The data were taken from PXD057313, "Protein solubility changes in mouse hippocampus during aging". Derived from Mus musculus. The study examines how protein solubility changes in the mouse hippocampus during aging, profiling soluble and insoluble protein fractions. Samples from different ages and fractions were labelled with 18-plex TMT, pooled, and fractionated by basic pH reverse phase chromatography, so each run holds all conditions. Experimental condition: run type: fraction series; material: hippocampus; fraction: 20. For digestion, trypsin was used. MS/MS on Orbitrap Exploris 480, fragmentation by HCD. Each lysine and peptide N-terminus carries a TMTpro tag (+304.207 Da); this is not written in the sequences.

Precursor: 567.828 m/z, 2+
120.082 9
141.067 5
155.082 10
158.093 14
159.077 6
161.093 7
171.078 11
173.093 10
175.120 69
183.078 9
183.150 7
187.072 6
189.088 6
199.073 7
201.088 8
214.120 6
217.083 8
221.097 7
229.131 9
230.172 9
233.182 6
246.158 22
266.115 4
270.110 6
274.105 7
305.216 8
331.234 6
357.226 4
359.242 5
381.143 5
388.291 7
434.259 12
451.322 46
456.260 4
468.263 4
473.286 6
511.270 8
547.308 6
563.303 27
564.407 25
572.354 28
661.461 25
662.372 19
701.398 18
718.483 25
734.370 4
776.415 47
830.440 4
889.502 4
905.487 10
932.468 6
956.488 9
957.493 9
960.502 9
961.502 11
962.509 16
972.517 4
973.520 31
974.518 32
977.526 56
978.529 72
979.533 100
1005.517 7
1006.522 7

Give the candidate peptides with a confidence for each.
EEVNIAR
Chance of being right: 99%
Lower-ranked matches: none

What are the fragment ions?
158.093 [y1-17], 175.120 [y1], 229.131 [y2-17], 246.158 [y2], 305.216 [tag ion], 359.242 [y3], 434.259 [b1], 456.260 [y4-17], 473.286 [y4], 563.303 [b2], 572.354 [y5], 662.372 [b3], 701.398 [y6], 776.415 [b4], 889.502 [b5]

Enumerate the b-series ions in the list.
b1, b2, b3, b4 and b5.

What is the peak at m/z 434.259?
m/z 434.259 corresponds to b1, i.e. the first residue (E), charge 1+.